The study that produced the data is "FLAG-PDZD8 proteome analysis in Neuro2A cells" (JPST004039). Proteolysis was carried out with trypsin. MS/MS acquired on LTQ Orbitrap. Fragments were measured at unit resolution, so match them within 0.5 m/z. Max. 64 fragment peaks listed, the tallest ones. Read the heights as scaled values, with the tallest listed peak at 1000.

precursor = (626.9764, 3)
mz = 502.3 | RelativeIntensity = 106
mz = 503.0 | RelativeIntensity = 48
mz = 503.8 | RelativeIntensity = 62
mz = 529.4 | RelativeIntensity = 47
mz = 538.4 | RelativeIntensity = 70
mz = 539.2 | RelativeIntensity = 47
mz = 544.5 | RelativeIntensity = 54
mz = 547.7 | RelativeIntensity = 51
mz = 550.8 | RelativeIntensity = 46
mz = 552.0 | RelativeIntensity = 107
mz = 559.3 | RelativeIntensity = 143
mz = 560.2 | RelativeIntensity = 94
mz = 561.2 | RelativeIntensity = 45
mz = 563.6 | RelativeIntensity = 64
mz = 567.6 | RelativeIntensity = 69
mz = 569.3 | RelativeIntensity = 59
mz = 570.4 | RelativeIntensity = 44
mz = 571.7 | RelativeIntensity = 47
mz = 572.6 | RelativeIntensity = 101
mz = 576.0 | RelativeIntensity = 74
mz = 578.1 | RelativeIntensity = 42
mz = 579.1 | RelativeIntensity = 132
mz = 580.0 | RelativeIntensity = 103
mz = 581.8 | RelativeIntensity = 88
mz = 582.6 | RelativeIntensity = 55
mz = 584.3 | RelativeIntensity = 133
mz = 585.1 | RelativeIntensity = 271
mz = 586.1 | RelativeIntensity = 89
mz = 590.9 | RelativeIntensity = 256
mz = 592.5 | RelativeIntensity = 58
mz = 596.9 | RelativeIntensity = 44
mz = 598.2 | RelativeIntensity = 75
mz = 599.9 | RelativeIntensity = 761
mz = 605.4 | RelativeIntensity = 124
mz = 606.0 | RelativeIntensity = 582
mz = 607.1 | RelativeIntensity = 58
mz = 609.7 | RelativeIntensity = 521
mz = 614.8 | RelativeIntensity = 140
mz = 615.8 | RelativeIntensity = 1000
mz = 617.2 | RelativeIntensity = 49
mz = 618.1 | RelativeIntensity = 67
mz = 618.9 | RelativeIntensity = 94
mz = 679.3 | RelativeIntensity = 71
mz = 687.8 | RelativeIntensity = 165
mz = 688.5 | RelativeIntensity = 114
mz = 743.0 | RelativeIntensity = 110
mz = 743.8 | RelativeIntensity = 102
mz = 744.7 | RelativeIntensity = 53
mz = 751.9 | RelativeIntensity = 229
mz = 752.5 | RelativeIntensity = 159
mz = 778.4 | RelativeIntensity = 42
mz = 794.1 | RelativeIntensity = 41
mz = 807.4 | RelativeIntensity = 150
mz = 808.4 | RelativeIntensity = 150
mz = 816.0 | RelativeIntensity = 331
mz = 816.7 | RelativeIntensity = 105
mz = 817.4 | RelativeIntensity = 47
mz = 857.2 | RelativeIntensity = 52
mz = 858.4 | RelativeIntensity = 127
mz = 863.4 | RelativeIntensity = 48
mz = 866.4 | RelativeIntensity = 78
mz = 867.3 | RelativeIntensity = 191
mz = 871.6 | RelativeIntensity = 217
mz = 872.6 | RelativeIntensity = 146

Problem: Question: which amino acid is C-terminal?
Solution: Lysine, K.

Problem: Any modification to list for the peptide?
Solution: Yes, modified as follows: oxidation on M1.

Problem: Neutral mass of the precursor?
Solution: Result 1877.907 Da; calc: (m/z − 1.00728) × 3.

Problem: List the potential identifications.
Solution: M(+15.99)TQQQENPKFLSHFK
Assignment confidence: 0.95
Alternatives: none

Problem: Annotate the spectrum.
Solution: 778.4 (y6); 502.3 (y8++ +PK); 559.3 (y9++ +N); 687.8 (y11++ +QE); 751.9 (y12++ +Q); 816.0 (y13++ +Q); 615.8 (b10-H2O++)

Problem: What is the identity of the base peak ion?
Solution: What appears at m/z 615.8 is b10-H2O++, namely the first 10 residues (MTQQQENPKF), charge 2+ after loss of water.

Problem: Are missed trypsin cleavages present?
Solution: Missed cleavage count: 1; located after K9.

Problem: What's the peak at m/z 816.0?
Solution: Identity of m/z 816.0: y13++ - the last 13 residues (QQQENPKFLSHFK), charge 2+.

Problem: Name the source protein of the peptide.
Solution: Protein flightless-1 homolog (Flii, Q9JJ28), residues 1023 to 1037.